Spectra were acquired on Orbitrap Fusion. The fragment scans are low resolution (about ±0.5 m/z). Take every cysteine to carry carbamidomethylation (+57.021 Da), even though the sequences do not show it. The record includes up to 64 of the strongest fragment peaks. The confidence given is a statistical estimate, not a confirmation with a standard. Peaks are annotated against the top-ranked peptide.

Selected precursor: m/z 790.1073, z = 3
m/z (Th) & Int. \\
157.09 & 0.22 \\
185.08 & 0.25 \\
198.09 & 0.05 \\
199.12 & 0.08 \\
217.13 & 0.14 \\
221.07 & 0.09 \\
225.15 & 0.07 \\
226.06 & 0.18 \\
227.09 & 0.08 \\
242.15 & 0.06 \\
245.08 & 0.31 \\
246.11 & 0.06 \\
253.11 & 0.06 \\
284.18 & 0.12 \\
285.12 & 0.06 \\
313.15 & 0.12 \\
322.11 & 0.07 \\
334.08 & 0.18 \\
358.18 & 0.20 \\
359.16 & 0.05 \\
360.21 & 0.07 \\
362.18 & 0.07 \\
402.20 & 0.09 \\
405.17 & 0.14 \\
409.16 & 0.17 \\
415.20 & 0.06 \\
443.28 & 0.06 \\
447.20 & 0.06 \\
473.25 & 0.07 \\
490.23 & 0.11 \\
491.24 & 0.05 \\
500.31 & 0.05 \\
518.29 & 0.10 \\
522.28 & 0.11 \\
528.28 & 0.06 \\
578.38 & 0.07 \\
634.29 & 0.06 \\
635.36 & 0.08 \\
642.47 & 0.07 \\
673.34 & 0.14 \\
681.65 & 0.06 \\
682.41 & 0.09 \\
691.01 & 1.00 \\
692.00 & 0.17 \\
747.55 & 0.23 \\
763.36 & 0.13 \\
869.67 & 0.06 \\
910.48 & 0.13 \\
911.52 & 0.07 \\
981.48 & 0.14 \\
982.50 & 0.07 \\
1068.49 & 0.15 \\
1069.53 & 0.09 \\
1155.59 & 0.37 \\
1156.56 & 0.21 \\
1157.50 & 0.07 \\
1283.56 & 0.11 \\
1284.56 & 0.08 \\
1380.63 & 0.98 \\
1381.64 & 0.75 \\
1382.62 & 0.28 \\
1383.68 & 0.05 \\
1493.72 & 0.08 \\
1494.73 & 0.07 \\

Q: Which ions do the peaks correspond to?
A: 157.09 = a2; 185.08 = y1 or b2; 322.11 = y2; 405.17 = b4; 409.16 = y3; 490.23 = a5; 500.31 = b5-H2O; 518.29 = b5; 522.28 = y4; 578.38 = y10++; 635.36 = y5; 691.01 = y12++; 747.55 = y13++; 763.36 = y6; 869.67 = y15++; 910.48 = y7; 911.52 = y7 isotope; 981.48 = y8; 1068.49 = y9; 1069.53 = y9 isotope; 1155.59 = y10; 1156.56 = y10 isotope; 1283.56 = y11; 1284.56 = y11 isotope; 1380.63 = y12; 1381.64 = y12 isotope; 1493.72 = y13; 1494.73 = y13 isotope

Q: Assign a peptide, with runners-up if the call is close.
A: ALYGLLMLLPQSSAFQLLSHR[Label:13C(6)15N(4)]
Conf.: 99%
Runners-up: none

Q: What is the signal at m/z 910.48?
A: The annotation at m/z 910.48 is y7, which stands for the last 7 residues (FQLLSHR), charge 1+.